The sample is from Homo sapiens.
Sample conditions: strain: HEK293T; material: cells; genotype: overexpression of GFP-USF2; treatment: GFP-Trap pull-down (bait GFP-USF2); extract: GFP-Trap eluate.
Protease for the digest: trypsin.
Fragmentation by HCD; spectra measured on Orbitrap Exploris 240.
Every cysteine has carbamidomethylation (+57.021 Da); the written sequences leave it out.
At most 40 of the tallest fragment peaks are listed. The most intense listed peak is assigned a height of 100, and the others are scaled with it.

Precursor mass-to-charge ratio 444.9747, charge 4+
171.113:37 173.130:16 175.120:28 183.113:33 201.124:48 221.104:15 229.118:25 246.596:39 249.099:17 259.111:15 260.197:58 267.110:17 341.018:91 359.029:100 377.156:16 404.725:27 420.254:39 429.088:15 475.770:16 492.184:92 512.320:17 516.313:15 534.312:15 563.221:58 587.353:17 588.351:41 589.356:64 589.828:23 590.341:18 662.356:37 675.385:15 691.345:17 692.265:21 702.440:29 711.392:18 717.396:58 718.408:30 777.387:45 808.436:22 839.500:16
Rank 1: EQHDAEVEHLTEVLK
Reliability: fairly high
Mods: none
Formula: C76H121N21O28
Calculated mass: 1775.8690 Da
Precursor error: +0.4 ppm
Explained intensity: 37%
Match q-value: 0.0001
Protein's organism: Homo sapiens
Stretches of unproven order: E1-E6, V7-E8, T11-V13, L14-K15
Marked peaks: 260.20 y2; 589.36 y5; 702.44 y6; 839.50 y7; 420.25 y7^2; 534.31 y9^2; 475.77 y8-H2O^2; 589.83 y10-H2O^2; 377.16 b3-H2O; 492.18 b4-H2O; 246.60 b4-H2O^2; 563.22 b5-H2O; 692.27 b6-H2O